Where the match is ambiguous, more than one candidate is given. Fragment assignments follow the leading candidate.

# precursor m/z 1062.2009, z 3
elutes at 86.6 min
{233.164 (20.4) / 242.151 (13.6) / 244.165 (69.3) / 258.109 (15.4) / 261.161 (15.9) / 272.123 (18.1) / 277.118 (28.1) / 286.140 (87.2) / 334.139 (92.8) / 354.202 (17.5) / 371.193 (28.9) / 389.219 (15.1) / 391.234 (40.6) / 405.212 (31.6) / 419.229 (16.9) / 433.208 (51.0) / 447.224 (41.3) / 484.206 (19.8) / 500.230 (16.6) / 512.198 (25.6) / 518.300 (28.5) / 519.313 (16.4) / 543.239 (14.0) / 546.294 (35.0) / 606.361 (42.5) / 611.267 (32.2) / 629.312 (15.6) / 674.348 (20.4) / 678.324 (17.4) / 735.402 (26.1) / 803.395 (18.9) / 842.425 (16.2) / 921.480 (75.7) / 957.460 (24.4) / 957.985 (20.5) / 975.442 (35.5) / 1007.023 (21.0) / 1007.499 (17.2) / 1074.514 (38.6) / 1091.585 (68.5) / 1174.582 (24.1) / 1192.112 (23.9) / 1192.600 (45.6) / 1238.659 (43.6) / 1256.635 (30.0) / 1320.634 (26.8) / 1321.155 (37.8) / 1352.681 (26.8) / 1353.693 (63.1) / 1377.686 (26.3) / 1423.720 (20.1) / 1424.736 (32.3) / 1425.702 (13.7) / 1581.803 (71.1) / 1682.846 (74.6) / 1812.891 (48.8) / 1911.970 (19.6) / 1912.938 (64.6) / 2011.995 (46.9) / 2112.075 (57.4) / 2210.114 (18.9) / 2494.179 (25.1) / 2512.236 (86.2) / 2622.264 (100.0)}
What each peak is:
244.165	y2+
391.234	y3+
606.361	y5+
735.402	y6+
921.480	y7+
1091.585	y9+
1238.659	y10+
1352.681	y11+
1423.720	y12+
1581.803	y14+
1682.846	y15+
1912.938	y17+
2011.995	y18+
2210.114	y20+
286.140	b3+
433.208	b4+
546.294	b5+
674.348	b6+
803.395	b7+
975.442	b9+
1074.514	b10+
2494.179	y23-NH3+
2622.264	y24-NH3+
405.212	a4+
518.300	a5+
233.164	internal-FL-CO
242.151	internal-LQ
258.109	internal-QE
261.161	internal-FL
272.123	internal-GDV
277.118	internal-EF
334.139	internal-GEF
371.193	internal-LQE
389.219	internal-FLQ
447.224	internal-GEFL
Assignment: VGEFLQEGDVVVTETGTANFGIWESKFPK
Reliability: 99%
Not ruled out: none
Calculated mass: 3183.5764 Da
Neutral mass: 3183.581 Da
Order not fixed by the main ion series: V1-E3, G8-D9, T13-E14, G16-T17, G21-I22, S25-K26, P28-K29

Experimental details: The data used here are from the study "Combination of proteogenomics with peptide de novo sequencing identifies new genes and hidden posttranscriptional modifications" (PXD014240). Sampled organism(s): Sordaria macrospora. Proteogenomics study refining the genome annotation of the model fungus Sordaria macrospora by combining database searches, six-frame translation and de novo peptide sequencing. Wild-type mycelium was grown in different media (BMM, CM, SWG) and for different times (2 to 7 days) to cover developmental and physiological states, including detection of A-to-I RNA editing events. Recorded for this sample: strain: R19027 (wild type); genotype: wild type; genome: PRJNA391581; material: mycelium; time: 7 days; medium: BMM liquid medium; method: trypsin digestion, pH 8. Proteolysis: trypsin.